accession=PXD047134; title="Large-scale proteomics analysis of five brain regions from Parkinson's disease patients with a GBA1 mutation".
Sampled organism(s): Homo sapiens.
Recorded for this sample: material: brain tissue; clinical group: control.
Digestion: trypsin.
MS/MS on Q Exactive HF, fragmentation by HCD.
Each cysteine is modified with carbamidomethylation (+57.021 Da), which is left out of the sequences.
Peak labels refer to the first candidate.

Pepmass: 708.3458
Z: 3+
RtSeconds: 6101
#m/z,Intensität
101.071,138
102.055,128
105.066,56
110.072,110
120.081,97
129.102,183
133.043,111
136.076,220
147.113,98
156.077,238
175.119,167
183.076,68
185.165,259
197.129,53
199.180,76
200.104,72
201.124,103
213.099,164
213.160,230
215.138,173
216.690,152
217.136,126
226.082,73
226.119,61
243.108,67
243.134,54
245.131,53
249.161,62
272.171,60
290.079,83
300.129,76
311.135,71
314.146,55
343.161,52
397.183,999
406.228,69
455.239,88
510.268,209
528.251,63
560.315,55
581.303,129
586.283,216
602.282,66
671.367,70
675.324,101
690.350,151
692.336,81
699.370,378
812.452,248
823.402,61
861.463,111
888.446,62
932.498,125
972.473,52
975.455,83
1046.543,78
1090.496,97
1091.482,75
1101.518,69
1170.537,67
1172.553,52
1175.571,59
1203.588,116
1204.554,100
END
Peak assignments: y1 156.077 | y2 213.099 | y3 300.129 | y4 397.183 | y5 510.268 | y6 581.303 | y8 823.402 | b6 586.283 | b7 699.370 | b8 812.452 | b9 972.473 | b10 1101.518 | b11 1172.553 | y7-NH3 692.336 | b2-H2O 226.119 | a7 671.367 | internal AQ 200.104 | internal QN 243.108 | internal CE 290.079 | internal AQN 314.146 | internal DGGI 343.161 | Imm-Q 101.071 | Imm-E 102.055 | Imm-H 110.072 | Imm-C(cam) 133.043
Sequence: KDDGGIIICEAQNQALPSGH
Match confidence: 0.99
PTMs: only the fixed ones
Theoretical neutral mass: 2122.0113 Da
Error: +2.0 ppm
Backbone bonds with an ion: 13 of 19
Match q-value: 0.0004
Source protein: Cell adhesion molecule 4 (CADM4, Q8NFZ8)
Location: 191-210
Species: Homo sapiens
Neutral mass: 2122.016 Da
Termini: one end was not made by the enzyme